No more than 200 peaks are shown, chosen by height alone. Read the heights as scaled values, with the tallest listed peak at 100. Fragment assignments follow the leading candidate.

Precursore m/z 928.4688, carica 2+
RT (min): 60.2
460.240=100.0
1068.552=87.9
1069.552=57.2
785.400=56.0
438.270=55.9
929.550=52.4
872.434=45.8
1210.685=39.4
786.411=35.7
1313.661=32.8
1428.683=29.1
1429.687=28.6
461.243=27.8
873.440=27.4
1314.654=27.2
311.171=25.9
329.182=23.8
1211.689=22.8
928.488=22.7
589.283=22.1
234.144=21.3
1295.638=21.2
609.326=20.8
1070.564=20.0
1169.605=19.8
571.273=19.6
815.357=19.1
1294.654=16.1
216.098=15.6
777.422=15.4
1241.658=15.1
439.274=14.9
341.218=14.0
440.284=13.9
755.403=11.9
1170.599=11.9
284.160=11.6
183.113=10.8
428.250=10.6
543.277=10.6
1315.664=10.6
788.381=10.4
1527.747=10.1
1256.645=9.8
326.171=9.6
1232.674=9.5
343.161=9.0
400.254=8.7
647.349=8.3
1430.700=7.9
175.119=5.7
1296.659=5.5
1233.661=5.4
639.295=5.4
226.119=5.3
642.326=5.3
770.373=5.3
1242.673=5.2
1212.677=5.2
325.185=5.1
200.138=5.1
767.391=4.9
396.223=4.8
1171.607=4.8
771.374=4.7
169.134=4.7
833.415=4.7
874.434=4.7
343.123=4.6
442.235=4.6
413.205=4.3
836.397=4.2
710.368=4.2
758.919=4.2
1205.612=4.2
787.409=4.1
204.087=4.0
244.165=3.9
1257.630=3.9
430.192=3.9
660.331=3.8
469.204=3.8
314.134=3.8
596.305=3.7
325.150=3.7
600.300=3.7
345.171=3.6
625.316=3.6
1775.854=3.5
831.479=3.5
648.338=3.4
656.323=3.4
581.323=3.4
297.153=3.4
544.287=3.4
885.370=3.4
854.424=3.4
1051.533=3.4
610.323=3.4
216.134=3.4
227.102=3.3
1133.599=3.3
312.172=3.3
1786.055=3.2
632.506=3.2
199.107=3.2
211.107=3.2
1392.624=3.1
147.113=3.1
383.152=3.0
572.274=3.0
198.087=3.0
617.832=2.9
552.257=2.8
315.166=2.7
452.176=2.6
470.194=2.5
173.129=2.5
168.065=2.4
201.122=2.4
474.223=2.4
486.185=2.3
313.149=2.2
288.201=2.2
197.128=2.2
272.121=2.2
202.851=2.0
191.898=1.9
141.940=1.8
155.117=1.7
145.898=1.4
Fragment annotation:
y1+ 147.113
y2+ 234.144
y4+ 460.240
y5+ 589.283
y7+ 785.400
y8+ 872.434
y10+ 1068.552
y11+ 1169.605
y12+ 1256.645
y13+ 1313.661
y14+ 1428.683
y15+ 1527.747
b2+ 201.122
b3+ 329.182
b4+ 428.250
b5+ 543.277
b6+ 600.300
b8+ 788.381
y2-H2O+ 216.134
y4-H2O+ 442.235
y5-H2O+ 571.273
y7-H2O+ 767.391
y8-H2O+ 854.424
y10-NH3+ 1051.533
y13-H2O+ 1295.638
b2-H2O+ 183.113
b3-H2O+ 311.171
b8-H2O+ 770.373
a2+ 173.129
a4+ 400.254
PV-CO internal 169.134
PV internal 197.128
SQ-H2O internal 198.087
TP internal 199.107
SQ internal 216.098
EP internal 227.102
PVS internal 284.160
SQV-H2O internal 297.153
PES internal 314.134
SQV internal 315.166
PVE internal 326.171
QVN(deam) internal 343.161
SPVE internal 413.205
SQVN(deam) internal 430.192
PVSPVE internal 609.326
PVEPES internal 639.295
b3-H2O+ isotope 312.172
y4+ isotope 461.243
y5-H2O+ isotope 572.274
b8-H2O+ isotope 771.374
y8+ isotope 873.440
y10+ isotope 1069.552
y10+ 2nd isotope 1070.564
y11+ isotope 1170.599
y11+ 2nd isotope 1171.607
y13+ isotope 1314.654
y13+ 2nd isotope 1315.664
y14+ isotope 1429.687
y14+ 2nd isotope 1430.700
Top hit: LSQVN(deam)GSTPVSPVEPESK (0.99)
Modified residues: deamidation on N5 | Formula: C79H130N20O31 | Monoisotopic mass: 1854.9211 Da | Error: +1.1 ppm | Explained intensity: 63% | Observed mass: 1854.923 Da

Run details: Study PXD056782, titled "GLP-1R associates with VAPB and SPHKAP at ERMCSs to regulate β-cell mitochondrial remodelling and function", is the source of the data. Sample source (organism): Rattus norvegicus. Conditions of this sample: material: beta cell line (insulinoma cells); extract: anti-FLAG co-immunoprecipitate, on-bead tryptic digest. Enzymatic digestion was performed using trypsin. These are HCD spectra acquired on Q Exactive.